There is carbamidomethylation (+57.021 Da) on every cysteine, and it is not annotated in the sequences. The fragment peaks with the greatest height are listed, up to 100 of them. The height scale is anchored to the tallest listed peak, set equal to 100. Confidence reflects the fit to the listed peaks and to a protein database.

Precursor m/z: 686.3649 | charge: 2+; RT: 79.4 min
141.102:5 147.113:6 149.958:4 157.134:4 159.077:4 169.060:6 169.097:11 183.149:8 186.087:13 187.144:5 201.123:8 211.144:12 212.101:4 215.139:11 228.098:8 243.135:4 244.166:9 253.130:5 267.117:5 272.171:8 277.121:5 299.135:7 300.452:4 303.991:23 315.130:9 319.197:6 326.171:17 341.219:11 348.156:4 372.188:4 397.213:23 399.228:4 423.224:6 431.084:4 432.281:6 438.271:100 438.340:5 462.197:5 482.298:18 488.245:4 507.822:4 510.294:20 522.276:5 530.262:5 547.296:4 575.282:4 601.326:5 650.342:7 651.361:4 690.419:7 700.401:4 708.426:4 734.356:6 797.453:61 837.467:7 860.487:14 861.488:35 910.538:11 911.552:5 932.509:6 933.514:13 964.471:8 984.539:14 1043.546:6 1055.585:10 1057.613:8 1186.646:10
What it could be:
  GQEFLPLVSEPR	99%
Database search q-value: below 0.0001
Protein match: Polyamine-transporting ATPase 13A2 (ATP13A2, F1MF00)
Residues: 526-537
Protein's organism: Bos taurus
Measured neutral mass: 1370.715 Da
Order not shown by the fragments: G1-Q2, L7-V8, S9-E10, P11-R12
Interpreted peaks: 272.17: y2, 488.25: y4, 700.40: y6, 797.45: y7, 399.23: y7^2, 910.54: y8, 1057.61: y9, 1186.65: y10, 186.09: b2, 315.13: b3, 462.20: b4, 575.28: b5, 169.06: b2-17
Probably co-isolated: APLDIPIPDPPPK, 2+, precursor 685.39. Ions: 147.11: y1, 169.10: b2, 244.17: y2, 341.22: y3, 438.27: y4, 510.29: b5, 860.49: y8, 932.51: b9

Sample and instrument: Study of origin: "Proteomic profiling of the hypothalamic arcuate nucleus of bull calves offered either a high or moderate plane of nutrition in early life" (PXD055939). The sample material stems from Bos taurus. The study asks how a high versus moderate plane of nutrition from 2 to 12 weeks of age affects the proteome of the hypothalamic arcuate nucleus in dairy bull calves, in the context of earlier reproductive development. Arcuate nucleus tissue was collected at 12 weeks of age from calves in both diet groups and analysed by label-free proteomics, alongside miRNA and mRNA sequencing. Sample conditions: material: hypothalamic arcuate nucleus. The protease used was trypsin. Acquisition details: instrument Q Exactive HF, fragmentation HCD.